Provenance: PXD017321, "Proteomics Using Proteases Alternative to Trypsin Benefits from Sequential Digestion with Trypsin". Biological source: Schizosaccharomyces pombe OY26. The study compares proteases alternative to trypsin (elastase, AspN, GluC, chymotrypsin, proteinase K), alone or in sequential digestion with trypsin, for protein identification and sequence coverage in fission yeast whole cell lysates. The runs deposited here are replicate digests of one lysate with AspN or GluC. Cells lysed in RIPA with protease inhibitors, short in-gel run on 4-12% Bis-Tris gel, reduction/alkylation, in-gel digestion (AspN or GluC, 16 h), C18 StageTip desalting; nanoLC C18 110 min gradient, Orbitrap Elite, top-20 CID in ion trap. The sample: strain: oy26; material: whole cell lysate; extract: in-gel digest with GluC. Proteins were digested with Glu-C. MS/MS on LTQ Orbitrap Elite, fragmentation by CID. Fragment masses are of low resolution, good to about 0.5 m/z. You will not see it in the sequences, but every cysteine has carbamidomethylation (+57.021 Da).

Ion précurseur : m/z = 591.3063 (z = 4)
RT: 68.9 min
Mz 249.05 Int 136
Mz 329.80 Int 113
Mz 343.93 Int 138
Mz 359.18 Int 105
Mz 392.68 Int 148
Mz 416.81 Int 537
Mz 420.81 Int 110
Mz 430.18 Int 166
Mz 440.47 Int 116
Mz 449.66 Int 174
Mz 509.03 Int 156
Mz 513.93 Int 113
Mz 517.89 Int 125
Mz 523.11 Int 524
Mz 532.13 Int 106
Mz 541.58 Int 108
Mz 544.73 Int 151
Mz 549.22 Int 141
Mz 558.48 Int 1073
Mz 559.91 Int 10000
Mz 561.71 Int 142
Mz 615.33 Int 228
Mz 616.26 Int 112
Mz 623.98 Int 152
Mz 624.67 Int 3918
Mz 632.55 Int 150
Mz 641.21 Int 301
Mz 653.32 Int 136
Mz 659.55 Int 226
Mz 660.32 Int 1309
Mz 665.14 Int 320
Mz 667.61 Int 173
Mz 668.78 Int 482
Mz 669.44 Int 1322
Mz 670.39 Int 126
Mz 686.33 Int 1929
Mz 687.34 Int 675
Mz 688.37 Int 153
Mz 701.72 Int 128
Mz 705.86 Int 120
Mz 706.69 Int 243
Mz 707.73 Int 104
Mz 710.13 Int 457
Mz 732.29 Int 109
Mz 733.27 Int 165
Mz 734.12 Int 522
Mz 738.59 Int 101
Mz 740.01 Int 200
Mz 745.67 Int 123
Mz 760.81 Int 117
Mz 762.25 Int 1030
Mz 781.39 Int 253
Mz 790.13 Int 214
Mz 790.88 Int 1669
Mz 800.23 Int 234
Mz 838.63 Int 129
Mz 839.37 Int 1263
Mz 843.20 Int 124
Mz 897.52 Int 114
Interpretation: KKDDGAAPGGFAPSFRGGFGRPVA, 0.99
Mods: none | Formula: C106H160N32O30 | Error: -0.7 ppm | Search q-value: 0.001 | Protein match: Small ribosomal subunit protein eS10B (rps1002, O13614) | Observed mass: 2361.196 Da | Termini: one end was not made by the enzyme | Order taken from the database: K1-A6, G10-F11, P13-A24
Peak identities: y12^2 = 624.67, y12^3 = 416.81, y13^2 = 660.32, y15^2 = 762.25, y16^2 = 790.88, y17^2 = 839.37, y17^3 = 559.91, b6 = 615.33, b7 = 686.33, b12^2 = 558.48, y16-H2O^2 = 781.39, b7-NH3 = 669.44, b6 isotope = 616.26, b7-NH3 isotope = 670.39, b7 isotope = 687.34